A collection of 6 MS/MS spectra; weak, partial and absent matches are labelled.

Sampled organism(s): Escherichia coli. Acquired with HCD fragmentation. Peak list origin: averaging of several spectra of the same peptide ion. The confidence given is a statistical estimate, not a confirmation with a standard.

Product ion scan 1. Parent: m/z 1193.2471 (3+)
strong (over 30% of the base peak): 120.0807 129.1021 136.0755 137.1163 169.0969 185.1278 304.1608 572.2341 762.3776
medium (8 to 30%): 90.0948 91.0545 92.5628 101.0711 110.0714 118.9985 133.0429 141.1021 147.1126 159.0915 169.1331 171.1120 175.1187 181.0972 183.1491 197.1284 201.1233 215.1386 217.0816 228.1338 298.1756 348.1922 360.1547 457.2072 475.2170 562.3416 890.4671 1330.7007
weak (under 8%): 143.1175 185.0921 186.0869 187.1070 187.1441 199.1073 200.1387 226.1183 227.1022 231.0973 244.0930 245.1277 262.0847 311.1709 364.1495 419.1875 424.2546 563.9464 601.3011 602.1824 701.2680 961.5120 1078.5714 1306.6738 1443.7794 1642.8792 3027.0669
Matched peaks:
m/z 175.1187: y1 +R
m/z 304.1608: y2 +E
m/z 419.1875: y3 +D
m/z 762.3776: y6 +PFV
m/z 890.4671: y7 +K
m/z 961.5120: y8 +A
m/z 1330.7007: y11 +LQQ
m/z 1443.7794: y12 +L
m/z 1642.8792: y14 +AQ
m/z 1078.5714: y19^2
m/z 1306.6738: y23^2
m/z 185.1278: b2 +AL
m/z 348.1922: b3 +Y
m/z 143.1175: GL-CO internal
m/z 171.1120: GL internal
m/z 200.1387: AK internal
m/z 231.0973: TE internal
m/z 244.0930: EN internal
m/z 245.1277: PF internal
m/z 262.0847: C(cam)T internal
m/z 360.1547: PFD internal
m/z 457.2072: PPFD internal
m/z 572.2341: PPFDN(deam) internal
m/z 101.0711: imm(Q)
m/z 120.0807: imm(F)
m/z 133.0429: imm(C(cam))
m/z 136.0755: imm(Y)
What it could be:
- ALYC(cam)TENNPPFDN(deam)GLLN(deam)AQLLQQAKPFVDER	85%
Modifications: carbamidomethylation on C4, deamidation on N13 and deamidation on N17; Protein match: Glutamate synthase [NADPH] large chain (gltB, P09831)

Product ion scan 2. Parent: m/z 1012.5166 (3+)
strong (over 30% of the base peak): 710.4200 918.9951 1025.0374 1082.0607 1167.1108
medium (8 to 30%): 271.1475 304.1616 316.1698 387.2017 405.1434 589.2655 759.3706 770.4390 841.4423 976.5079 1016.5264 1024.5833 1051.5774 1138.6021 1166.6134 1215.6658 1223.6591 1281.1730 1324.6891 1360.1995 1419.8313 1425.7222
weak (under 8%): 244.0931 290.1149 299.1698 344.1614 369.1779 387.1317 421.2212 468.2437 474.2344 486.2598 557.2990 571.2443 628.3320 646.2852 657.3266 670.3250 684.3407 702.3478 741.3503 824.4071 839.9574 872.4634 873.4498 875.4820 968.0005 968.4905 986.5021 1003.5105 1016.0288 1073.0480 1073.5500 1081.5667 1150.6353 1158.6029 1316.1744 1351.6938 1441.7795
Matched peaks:
m/z 304.1616: y2 +ER
m/z 841.4423: y7
m/z 421.2212: y7^2
m/z 1051.5774: y9 +PL
m/z 1150.6353: y10 +V
m/z 1419.8313: y12 +IR
m/z 710.4200: y12^2
m/z 839.9574: y15^2 +GSD
m/z 875.4820: y16^2 +A
m/z 918.9951: y17^2 +S
m/z 976.5079: y18^2 +N(deam)
m/z 1025.0374: y19^2 +P
m/z 316.1698: b3 +AIM
m/z 387.2017: b4 +A
m/z 474.2344: b5 +S
m/z 589.2655: b6 +D
m/z 702.3478: b7 +L
m/z 759.3706: b8 +G
m/z 872.4634: b9 +L
m/z 824.4071: y7-NH3
m/z 968.0005: y18-NH3^2
m/z 1016.0288: y19-H2O^2
m/z 1016.5264: y19-NH3^2
m/z 1073.5500: y20-H2O^2
m/z 1158.6029: y22-H2O^2
m/z 1316.1744: y25-H2O^2
m/z 1351.6938: y26-H2O^2
m/z 684.3407: b7-H2O
m/z 741.3503: b8-H2O
m/z 290.1149: MAS internal
m/z 405.1434: MASD internal
m/z 968.4905: y18-NH3^2 M+1
What it could be:
- AIMASDLGLN(deam)PN(deam)SAGSDIRVPLPPLTEER	99%
Modifications: deamidation on N10 and deamidation on N12; Protein match: Ribosome-recycling factor (frr, P0A805)

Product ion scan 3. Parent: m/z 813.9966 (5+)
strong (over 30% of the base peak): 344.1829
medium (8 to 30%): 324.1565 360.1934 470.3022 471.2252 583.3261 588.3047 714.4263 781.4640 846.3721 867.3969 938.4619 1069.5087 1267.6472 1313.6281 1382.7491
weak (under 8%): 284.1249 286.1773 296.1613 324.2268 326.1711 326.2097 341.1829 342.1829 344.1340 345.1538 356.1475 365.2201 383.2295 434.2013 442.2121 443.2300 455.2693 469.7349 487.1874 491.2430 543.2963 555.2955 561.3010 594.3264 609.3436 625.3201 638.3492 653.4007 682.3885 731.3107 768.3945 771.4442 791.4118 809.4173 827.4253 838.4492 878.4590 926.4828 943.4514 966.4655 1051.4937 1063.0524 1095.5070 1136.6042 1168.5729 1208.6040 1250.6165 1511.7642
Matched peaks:
m/z 867.3969: y7
m/z 434.2013: y7^2
m/z 966.4655: y8 +V
m/z 1095.5070: y9 +E
m/z 1208.6040: y10 +L
m/z 1250.6165: y21^2
m/z 561.3010: b6
m/z 543.2963: b6-H2O
What it could be:
- AFATGLPVFMVN(deam)TN(deam)TWQTSLSLQSFNLEVPVDDHER	25%
- AFATGLPVFMVN(deam)TNTWQTSLSLQSFN(deam)LEVPVDDHER	25%
- AFATGLPVFMVNTN(deam)TWQTSLSLQSFN(deam)LEVPVDDHER	10%
The fragments leave the site open.

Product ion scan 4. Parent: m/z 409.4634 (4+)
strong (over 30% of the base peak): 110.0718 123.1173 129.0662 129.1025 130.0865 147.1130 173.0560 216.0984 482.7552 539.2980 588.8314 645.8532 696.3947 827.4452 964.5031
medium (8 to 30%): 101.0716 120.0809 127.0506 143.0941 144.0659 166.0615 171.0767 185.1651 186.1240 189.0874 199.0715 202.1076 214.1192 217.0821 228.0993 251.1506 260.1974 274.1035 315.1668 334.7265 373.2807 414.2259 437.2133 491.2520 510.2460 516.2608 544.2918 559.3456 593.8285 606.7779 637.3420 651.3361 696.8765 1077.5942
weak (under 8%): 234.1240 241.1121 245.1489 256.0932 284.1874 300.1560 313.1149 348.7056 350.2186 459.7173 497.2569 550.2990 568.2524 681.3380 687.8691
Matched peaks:
m/z 147.1130: y1 +K
m/z 260.1974: y2 +L
m/z 373.2807: y3 +L
m/z 559.3456: y5 +GE
m/z 348.7056: y6^2 +H
m/z 827.4452: y7 +M
m/z 414.2259: y7^2
m/z 964.5031: y8 +H
m/z 482.7552: y8^2
m/z 1077.5942: y9 +I
m/z 539.2980: y9^2
m/z 588.8314: y10^2 +V
m/z 645.8532: y11^2 +N
m/z 129.0662: b2 +AG
m/z 129.1025: y1-H2O
m/z 130.0865: y1-NH3
m/z 637.3420: y11-NH3^2
m/z 687.8691: y12-NH3^2
m/z 101.0716: a2
m/z 216.0984: a3
m/z 173.0560: GN(deam) internal
m/z 186.1240: NV-CO internal
m/z 189.0874: N(deam)T-CO internal
m/z 199.0715: N(deam)T-H2O internal
m/z 214.1192: NV internal
m/z 217.0821: N(deam)T internal
m/z 251.1506: IH internal
m/z 256.0932: GN(deam)T-H2O internal
m/z 274.1035: GN(deam)T internal
m/z 300.1560: GEL internal
m/z 315.1668: TNV internal
m/z 350.2186: VIH internal
m/z 437.2133: HGEL internal
m/z 110.0718: imm(H)
What it could be:
- AGN(deam)TNVIHMHGELLK	80%
- AGNTN(deam)VIHMHGELLK	20%
The fragments leave the site open.
Protein match: NAD-dependent protein deacylase (cobB, P75960)

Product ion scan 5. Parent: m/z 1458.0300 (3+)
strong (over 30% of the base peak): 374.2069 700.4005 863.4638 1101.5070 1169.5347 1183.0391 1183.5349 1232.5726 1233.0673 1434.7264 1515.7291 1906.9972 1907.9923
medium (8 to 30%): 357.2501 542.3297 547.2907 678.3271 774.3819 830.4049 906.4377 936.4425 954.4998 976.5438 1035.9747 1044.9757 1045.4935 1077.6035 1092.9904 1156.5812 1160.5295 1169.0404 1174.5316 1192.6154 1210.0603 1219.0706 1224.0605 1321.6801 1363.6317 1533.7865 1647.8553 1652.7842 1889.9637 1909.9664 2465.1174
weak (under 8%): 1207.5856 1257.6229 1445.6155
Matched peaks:
m/z 357.2501: y3 +LPK
m/z 542.3297: y5 +GQ
m/z 700.4005: y7 +GT
m/z 863.4638: y8 +Y
m/z 976.5438: y9 +L
m/z 1077.6035: y10 +T
m/z 1192.6154: y11 +D
m/z 1647.8553: y15
m/z 1907.9923: y17 +PY
m/z 954.4998: y17^2
m/z 1207.5856: y21^2
m/z 547.2907: b5
m/z 678.3271: b6 +M
m/z 906.4377: b8 +LD
m/z 1156.5812: b10 +LH
m/z 1257.6229: b11 +T
m/z 936.4425: b16^2
m/z 1183.5349: b20^2
m/z 2465.1174: b21 +V
m/z 1233.0673: b21^2
m/z 1889.9637: y17-H2O
m/z 774.3819: b7-NH3
m/z 1035.9747: b18-NH3^2
m/z 1092.9904: b19-H2O^2
m/z 1174.5316: b20-H2O^2
m/z 1224.0605: b21-H2O^2
m/z 374.2069: PYL internal
What it could be:
- ALSQFMLDLHTEQHGYSEN(deam)YVPYLVN(deam)QDTLYGTGQLPK	85%
Modifications: deamidation on N19 and deamidation on N26; Protein match: Serine--tRNA ligase (serS, P0A8L1)

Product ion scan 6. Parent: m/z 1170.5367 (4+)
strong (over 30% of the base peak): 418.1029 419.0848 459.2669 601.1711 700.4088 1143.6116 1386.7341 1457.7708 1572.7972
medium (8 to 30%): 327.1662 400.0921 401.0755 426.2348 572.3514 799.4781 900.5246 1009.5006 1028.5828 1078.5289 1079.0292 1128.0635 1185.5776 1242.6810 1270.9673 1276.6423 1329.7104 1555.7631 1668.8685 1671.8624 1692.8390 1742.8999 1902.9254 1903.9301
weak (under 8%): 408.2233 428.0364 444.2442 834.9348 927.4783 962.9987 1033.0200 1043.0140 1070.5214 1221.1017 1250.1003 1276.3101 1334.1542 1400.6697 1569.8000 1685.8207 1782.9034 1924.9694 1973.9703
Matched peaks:
m/z 459.2669: y4
m/z 572.3514: y5 +L
m/z 700.4088: y6 +Q
m/z 799.4781: y7 +V
m/z 900.5246: y8 +T
m/z 1028.5828: y9 +Q
m/z 1143.6116: y10 +D
m/z 1242.6810: y11 +V
m/z 1329.7104: y12 +S
m/z 1386.7341: y13 +G
m/z 1457.7708: y14 +A
m/z 1572.7972: y15 +D
m/z 1671.8624: y16 +V
m/z 1742.8999: y17 +A
m/z 1902.9254: y18 +C(cam)
m/z 1973.9703: y19 +A
m/z 1555.7631: y15-NH3
m/z 1903.9301: y18 M+1
What it could be:
- AALAET(ph)T(ph)PTTVNGGT(ph)VHFKGEVVNAAC(cam)AVDAGSVDQTVQLGQVR	15%
- AALAET(ph)T(ph)PTT(ph)VNGGTVHFKGEVVNAAC(cam)AVDAGSVDQTVQLGQVR	15%
- AALAET(ph)T(ph)PT(ph)TVNGGTVHFKGEVVNAAC(cam)AVDAGSVDQTVQLGQVR	15%
- AALAETT(ph)PTT(ph)VNGGT(ph)VHFKGEVVNAAC(cam)AVDAGSVDQTVQLGQVR	10%
The fragments leave the site open.